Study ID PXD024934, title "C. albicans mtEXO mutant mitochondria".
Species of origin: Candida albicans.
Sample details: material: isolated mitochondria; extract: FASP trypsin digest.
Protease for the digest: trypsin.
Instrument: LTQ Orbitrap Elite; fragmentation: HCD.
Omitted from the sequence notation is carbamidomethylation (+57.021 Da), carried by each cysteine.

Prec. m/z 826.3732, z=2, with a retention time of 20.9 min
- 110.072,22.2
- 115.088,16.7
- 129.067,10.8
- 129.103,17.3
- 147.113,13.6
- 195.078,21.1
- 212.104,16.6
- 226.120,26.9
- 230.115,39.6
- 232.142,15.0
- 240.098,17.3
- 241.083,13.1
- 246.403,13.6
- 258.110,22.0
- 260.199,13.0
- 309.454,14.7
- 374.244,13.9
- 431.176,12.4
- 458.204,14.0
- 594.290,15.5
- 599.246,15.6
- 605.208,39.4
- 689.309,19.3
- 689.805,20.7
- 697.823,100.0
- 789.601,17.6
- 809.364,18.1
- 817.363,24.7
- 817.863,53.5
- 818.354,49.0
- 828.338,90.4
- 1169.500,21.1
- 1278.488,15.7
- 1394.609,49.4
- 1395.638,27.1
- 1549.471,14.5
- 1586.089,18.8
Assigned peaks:
y12²⁺	697.823
parent-NH3²⁺	817.863
y12	1394.609
a2	230.115
int. PQ	226.120
parent-H2O²⁺	817.363
b2	258.110
y10	1169.500
y12-NH3²⁺ M+1	689.805
y12-NH3²⁺	689.309
y1-H2O	129.103
b2-H2O	240.098
b11	1278.488
y3	374.244
y1	147.113
b2-NH3	241.083
y2	260.199
Candidate: QEPQSNNENSQNLK with a sodium ion in place of a proton (+21.982 Da) (unlocalised)
Probability correct: 40%
Could also be: none of these (60%)
Precursor neutral mass: 1650.732 Da